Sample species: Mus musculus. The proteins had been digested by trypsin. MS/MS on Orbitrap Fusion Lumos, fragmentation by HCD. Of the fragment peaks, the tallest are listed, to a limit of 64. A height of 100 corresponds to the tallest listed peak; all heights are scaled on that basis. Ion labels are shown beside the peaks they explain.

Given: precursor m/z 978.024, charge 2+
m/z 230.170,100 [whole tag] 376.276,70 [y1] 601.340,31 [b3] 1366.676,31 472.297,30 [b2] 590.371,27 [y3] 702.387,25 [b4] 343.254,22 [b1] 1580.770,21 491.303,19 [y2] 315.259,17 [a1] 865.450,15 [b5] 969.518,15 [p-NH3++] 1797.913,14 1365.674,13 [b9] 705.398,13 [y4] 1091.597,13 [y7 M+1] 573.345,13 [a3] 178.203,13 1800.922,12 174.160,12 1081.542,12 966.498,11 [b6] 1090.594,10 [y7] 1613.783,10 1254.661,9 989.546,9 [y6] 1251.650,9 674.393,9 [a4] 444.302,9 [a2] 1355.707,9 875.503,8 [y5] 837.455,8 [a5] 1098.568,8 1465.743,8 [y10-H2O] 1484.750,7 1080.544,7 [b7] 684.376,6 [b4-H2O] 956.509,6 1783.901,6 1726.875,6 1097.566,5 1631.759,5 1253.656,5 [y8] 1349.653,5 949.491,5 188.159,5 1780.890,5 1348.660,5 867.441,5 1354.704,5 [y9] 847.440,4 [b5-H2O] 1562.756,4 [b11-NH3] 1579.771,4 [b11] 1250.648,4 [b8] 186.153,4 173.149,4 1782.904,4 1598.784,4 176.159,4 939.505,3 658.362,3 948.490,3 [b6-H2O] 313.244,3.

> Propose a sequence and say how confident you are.
[+229.1629]-LEETYTNK[+42.0106]DVDK[+229.1629] (90%)

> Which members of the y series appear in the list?
y1, y2, y3, y4, y5, y6, y7, y8 and y9.

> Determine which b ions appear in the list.
b1, b2, b3, b4, b5, b6, b7, b8, b9 and b11.

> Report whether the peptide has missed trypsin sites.
No, none.

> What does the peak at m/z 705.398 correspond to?
m/z: 705.398 | Ion: y4 | Description: the last 4 residues (DVDK), charge 1+